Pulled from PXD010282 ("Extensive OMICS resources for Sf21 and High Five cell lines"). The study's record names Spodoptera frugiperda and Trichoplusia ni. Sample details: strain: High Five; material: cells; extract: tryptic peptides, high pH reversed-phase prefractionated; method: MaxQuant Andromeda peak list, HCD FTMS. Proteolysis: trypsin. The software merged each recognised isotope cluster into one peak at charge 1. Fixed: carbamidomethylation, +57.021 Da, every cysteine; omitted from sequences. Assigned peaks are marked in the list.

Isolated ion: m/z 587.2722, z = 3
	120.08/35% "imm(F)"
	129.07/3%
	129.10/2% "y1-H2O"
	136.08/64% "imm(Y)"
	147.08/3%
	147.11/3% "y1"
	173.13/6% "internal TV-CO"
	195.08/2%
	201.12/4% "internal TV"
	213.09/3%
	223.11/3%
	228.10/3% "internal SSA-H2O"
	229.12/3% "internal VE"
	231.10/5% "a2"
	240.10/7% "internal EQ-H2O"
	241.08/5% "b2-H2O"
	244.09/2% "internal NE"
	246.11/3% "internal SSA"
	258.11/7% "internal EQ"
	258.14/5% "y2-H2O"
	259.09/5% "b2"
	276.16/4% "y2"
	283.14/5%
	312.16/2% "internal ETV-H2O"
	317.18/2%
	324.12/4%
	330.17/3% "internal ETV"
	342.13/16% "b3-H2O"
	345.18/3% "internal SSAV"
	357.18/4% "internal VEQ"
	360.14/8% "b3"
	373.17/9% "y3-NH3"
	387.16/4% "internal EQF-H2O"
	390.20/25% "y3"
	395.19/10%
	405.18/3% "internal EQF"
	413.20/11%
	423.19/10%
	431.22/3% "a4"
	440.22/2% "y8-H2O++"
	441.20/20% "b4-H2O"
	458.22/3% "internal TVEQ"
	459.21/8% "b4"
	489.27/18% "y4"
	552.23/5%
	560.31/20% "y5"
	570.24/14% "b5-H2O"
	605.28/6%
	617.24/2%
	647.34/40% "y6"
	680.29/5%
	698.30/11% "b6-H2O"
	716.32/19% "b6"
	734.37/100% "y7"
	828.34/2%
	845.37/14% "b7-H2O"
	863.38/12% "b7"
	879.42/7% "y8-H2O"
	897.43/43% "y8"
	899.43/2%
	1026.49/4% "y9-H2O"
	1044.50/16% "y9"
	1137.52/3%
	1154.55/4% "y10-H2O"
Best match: EETVEQFYSSAVNEK
Match confidence: near certain
PTMs: none
Formula: C76H114N18O30
Error: -0.0 ppm
Bond coverage: 12 of 14
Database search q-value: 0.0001
From protein: Ubiquitin carboxyl-terminal hydrolase (LOC113501723, A0A7E5WEZ2)